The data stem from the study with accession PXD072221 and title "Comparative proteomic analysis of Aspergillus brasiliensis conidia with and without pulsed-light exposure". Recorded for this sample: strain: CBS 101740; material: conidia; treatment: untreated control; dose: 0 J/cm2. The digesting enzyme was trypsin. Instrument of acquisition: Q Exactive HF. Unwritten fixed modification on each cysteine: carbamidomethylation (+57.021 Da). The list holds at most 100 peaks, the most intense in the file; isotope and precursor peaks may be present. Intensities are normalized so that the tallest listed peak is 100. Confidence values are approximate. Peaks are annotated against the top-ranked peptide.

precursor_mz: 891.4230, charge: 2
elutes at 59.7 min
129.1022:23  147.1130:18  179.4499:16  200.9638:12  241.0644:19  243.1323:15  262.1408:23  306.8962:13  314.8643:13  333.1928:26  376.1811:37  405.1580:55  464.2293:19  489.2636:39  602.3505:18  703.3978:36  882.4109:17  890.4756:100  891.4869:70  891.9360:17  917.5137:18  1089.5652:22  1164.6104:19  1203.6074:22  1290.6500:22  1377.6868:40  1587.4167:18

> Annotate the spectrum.
147.11 is y1, 262.14 is y2, 376.18 is y3, 489.26 is y4, 602.35 is y5, 703.40 is y6, 917.51 is y8, 1089.57 is y10, 1203.61 is y11, 1290.65 is y12, 1377.69 is y13, 405.16 is b3, 129.10 is y1-18, 882.41 is prec-18(2+)

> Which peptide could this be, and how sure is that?
CPFSSNGDTITLLNDK
Confidence: very high
Competing matches: n/a

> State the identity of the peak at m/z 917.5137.
The signal at m/z 917.5137 corresponds to y8, namely the last 8 residues (TITLLNDK), charge 1+.

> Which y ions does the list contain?
y1, y2, y3, y4, y5, y6, y8, y10, y11, y12 and y13.